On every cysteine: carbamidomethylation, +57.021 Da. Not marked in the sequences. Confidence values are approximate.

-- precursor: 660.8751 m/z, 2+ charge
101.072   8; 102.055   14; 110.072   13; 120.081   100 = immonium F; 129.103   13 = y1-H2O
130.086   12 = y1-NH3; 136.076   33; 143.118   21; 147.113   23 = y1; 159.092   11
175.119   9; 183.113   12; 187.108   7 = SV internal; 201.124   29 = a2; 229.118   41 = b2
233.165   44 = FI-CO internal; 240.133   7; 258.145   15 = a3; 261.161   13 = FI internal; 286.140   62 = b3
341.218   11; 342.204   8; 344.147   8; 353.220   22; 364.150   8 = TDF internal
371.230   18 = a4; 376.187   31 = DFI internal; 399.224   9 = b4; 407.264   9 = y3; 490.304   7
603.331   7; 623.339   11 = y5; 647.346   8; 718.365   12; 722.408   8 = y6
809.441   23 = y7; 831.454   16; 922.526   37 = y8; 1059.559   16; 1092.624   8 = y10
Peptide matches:
1. LDGILSVTDFIK - 0.99
Chemical formula: C61H101N13O19; Calculated monoisotopic mass: 1319.7337 Da; Mass error: +1.5 ppm; Intensity explained: 68%; Cleavages seen: 8 of 11; Measured neutral mass: 1319.736 Da; Stretches of unproven order: L1-D2, T8-D9, F10-I11

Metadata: Peptides were generated by digestion with trypsin. Precursor fragmentation: HCD.